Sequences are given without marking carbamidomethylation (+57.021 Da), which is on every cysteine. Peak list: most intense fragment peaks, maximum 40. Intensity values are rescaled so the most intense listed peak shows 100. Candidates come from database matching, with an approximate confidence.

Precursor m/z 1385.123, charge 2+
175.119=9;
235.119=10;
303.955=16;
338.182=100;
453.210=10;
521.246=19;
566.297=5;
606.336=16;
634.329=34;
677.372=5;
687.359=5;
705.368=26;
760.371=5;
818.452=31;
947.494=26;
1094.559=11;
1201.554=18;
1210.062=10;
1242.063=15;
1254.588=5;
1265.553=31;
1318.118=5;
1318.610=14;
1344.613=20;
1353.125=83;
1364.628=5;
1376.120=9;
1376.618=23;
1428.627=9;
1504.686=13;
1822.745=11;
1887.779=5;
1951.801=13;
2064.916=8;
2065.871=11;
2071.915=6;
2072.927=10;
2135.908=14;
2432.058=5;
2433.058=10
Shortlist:
- AAGSPHLALEFCSYPSSM(ox)SGHIDYR (prob. 99%)
Elemental formula: C120H177N33O39S2
Bonds covered: 15 of 24
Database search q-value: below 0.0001
Precursor neutral mass: 2768.231 Da
Order taken from the database: A1-S4, P5-H6, P15-S19, G20-H21
Identified fragments: 175.119 (y1); 235.119 (internal PH); 338.182 (y2); 453.210 (y3); 521.246 (b6); 566.297 (y4); 606.336 (a7); 634.329 (b7); 677.372 (a8); 687.359 (b8-H2O); 705.368 (b8); 760.371 (y6); 818.452 (b9); 947.494 (b10); 1094.559 (b11); 1201.554 (y11-CH4SO); 1210.062 (y21-CH4SO^2); 1242.063 (y21^2); 1254.588 (b12); 1265.553 (y11); 1353.125 (precursor-CH4SO^2); 1364.628 (y12-CH4SO); 1376.120 (precursor-H2O^2); 1376.618 (precursor-NH3^2); 1428.627 (y12); 1504.686 (b14); 1822.745 (y15); 1951.801 (y16); 2071.915 (y18-CH4SO); 2072.927 (y18-CH4SO iso1); 2135.908 (y18); 2432.058 (b23); 2433.058 (b23 iso1)

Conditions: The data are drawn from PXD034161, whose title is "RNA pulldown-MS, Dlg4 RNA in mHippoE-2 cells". This one is from Mus musculus. Experimental condition: strain: mHippoE-2; material: hippocampal cell line lysate; extract: RNA pulldown, streptavidin-agarose, biotin elution. Peptides were produced with trypsin as the protease. The mass spectrometer used for acquisition was Q Exactive HF.